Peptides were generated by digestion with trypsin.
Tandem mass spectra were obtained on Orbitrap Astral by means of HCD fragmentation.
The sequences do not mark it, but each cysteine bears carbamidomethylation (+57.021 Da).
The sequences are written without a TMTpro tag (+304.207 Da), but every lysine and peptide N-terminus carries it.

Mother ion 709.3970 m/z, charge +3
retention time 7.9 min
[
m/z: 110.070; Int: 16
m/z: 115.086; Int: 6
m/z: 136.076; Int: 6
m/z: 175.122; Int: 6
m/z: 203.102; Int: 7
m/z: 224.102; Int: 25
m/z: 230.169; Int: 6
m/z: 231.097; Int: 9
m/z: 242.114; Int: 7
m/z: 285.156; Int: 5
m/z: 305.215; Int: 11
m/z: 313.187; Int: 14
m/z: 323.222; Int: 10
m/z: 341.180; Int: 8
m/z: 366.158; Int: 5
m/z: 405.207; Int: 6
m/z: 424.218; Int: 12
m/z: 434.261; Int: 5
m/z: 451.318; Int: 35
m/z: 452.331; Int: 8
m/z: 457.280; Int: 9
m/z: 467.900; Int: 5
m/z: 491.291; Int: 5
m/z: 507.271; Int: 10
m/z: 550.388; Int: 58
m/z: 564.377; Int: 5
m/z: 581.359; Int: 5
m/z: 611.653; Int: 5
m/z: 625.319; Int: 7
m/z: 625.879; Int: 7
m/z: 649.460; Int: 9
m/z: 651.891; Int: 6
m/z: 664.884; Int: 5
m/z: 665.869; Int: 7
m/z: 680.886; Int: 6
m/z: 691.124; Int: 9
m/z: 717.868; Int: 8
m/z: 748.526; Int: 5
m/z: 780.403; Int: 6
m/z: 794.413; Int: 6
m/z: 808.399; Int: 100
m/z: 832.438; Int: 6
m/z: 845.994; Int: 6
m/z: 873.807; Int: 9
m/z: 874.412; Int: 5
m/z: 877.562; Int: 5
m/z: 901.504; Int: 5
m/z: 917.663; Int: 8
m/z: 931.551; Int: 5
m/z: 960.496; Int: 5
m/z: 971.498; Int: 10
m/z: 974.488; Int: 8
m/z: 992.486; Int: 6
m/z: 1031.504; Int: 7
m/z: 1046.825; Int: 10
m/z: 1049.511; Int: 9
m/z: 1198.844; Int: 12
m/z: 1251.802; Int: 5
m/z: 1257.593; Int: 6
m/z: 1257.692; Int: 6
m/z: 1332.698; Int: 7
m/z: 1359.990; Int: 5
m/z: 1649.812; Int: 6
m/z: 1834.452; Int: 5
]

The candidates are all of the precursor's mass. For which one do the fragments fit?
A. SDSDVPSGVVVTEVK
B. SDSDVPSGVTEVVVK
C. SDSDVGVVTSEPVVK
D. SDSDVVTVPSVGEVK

B, SDSDVPSGVTEVVVK. How many b and y ions does each candidate match? 6 for A, 9 for B, 5 for C and 4 for D.

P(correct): 99%
Ions assigned:
mz,ion
224.102,int(PSG-H2O)
242.114,int(PSG)
305.215,intact tag
341.180,int(VPSG)
451.318,y1
507.271,b2
550.388,y2
649.460,y3
748.526,y4
780.403,a5
808.399,b5
877.562,y5
974.488,b7-H2O
992.486,b7
1031.504,b8-H2O
1049.511,b8